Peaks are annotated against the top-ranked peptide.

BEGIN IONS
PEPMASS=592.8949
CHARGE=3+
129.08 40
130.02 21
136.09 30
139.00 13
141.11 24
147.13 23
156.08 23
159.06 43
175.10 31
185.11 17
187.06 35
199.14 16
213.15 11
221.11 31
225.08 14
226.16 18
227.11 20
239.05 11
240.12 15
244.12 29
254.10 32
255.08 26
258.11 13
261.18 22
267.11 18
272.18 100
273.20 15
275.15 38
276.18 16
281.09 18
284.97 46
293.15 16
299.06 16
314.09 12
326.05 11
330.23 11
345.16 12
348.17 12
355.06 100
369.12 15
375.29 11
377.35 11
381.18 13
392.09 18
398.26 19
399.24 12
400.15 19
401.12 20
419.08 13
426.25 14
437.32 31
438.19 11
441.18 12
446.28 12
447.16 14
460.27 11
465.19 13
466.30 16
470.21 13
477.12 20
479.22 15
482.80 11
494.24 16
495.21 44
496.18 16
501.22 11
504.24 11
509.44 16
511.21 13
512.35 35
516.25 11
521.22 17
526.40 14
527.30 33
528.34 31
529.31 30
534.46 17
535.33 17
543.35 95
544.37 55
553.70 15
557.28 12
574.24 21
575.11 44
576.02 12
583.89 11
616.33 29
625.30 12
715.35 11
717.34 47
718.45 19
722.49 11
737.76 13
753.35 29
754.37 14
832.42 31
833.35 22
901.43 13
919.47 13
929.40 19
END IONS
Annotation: a2 = 159.06 | y1 = 175.10 | b2 = 187.06 | y2-H2O = 254.10 | y2 = 272.18 | y4-H3PO4 = 398.26 | y7^2+ or b4-H2O = 426.25 | b9^2+ = 512.35 | y5-H3PO4 = 527.30 | y9^2+ = 534.46 | y5 = 625.30
Call: GEEQEHSEPEEGS(+79.97)PR, probability 0.99
Mods: phosphorylation on S13; Formula: C67H102N21O34P; Error: -0.4 ppm; Cleavages seen: 6 of 14; Protein: G patch domain-containing protein 8 (Gpatch8, A2A6A1); Location: 1173-1187; Protein's organism: Mus musculus

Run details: Organism: Mus musculus. Spectra were acquired on Orbitrap Fusion Lumos. Fragment tolerance: 0.5 m/z.